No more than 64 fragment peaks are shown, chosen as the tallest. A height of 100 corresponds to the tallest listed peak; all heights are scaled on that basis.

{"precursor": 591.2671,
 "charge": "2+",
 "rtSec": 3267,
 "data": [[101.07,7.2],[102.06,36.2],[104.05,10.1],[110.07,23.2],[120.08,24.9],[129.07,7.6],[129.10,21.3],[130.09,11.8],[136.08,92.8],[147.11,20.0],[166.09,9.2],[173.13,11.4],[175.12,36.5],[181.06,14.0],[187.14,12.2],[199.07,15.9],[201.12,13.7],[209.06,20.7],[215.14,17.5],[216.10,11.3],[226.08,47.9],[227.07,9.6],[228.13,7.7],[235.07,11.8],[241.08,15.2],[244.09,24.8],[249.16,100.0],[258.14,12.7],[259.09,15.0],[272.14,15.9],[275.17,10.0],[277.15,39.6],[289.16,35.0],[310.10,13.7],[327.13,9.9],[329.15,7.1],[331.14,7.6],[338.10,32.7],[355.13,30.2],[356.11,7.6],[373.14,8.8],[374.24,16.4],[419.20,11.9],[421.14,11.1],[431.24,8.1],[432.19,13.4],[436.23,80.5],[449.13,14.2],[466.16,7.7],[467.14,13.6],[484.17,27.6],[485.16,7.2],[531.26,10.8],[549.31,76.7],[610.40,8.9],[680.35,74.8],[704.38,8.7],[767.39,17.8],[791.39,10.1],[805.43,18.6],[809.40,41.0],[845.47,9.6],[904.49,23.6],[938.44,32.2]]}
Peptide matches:
1. ENEEMLFNR, high
Mods: none | Molecular formula: C49H76N14O18S | Theoretical neutral mass: 1180.5183 Da | Intensity explained: 48% | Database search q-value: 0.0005 | Source protein: Carboxypeptidase A2 (CPA2, P48052) | Residues: 102-110
Fragment matches:
102.06: a1
104.05: Imm-M
120.08: Imm-F
175.12: y1
216.10: a2
226.08: b2-H2O
227.07: b2-NH3
241.08: internal-EE-H2O
244.09: b2
259.09: internal-EE
272.14: y2-NH3
289.16: y2
355.13: b3-H2O
356.11: b3-NH3
373.14: b3
419.20: y3-NH3
436.23: y3
484.17: b4-H2O
549.31: y4
680.35: y5
791.39: y6-H2O
809.40: y6
938.44: y7

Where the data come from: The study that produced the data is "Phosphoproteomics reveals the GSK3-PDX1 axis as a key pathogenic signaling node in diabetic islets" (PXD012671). Species in the dataset: Homo sapiens and Mus musculus. Sample conditions: material: pancreatic islets. Proteins were proteolysed with trypsin. MS2 spectra: HCD, acquired on Q Exactive.